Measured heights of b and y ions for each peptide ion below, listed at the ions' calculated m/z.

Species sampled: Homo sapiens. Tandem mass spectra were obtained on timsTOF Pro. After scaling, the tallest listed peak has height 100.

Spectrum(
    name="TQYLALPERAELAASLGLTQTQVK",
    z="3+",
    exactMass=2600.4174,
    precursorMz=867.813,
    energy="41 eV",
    mzs=[1458.816,1456.779,1186.663,1145.652,1114.600,1105.131,1074.615,1048.589,1013.071,956.529,874.499,817.478,807.928,704.394,690.382,603.346,577.298,506.261,475.287,393.177,374.240,230.114],
    intensities=[40,15,62,20,33,39,22,94,59,6,39,28,54,41,69,100,75,41,60,62,71,19],
    ion=["y(14)","b(13)","y(22)++","y(11)","b(21)++","y(21)++","y(10)","y(20)++","y(19)++","y(18)++","y(8)","y(7)","b(15)++","y(6)","b(6)","y(5)","b(5)","b(4)","y(4)","b(3)","y(3)","b(2)"]
)

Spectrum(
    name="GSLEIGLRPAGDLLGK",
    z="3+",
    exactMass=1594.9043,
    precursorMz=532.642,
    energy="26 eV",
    mzs=[770.441,769.949,726.433,670.377,669.891,605.369,602.351,548.827,520.317,463.775,430.302,387.187,258.145],
    intensities=[54,57,89,90,60,87,47,59,92,76,56,66,100],
    ion=["y(8)","y(15)++","y(14)++","b(7)","y(13)++","y(12)++","y(6)","y(11)++","y(10)++","y(9)++","y(4)","b(4)","b(3)"]
)

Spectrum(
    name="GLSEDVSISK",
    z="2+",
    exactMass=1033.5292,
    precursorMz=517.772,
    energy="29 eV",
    mzs=[864.431,777.399,688.315,648.356,533.329,502.214,434.261,347.229],
    intensities=[100,67,15,65,38,41,62,62],
    ion=["y(8)","y(7)","b(7)","y(6)","y(5)","b(5)","y(4)","y(3)"]
)

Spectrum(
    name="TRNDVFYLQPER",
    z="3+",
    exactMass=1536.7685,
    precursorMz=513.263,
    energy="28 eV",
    mzs=[1009.510,952.489,896.426,805.420,733.363,642.357,586.294,529.273,487.226,448.717,403.214,401.214,372.199,304.162],
    intensities=[25,54,52,78,95,47,80,70,84,30,14,100,33,42],
    ion=["b(8)","y(7)","b(7)","y(6)","b(6)","y(5)","b(5)","y(4)","b(4)","b(7)++","y(6)++","y(3)","b(3)","y(2)"]
)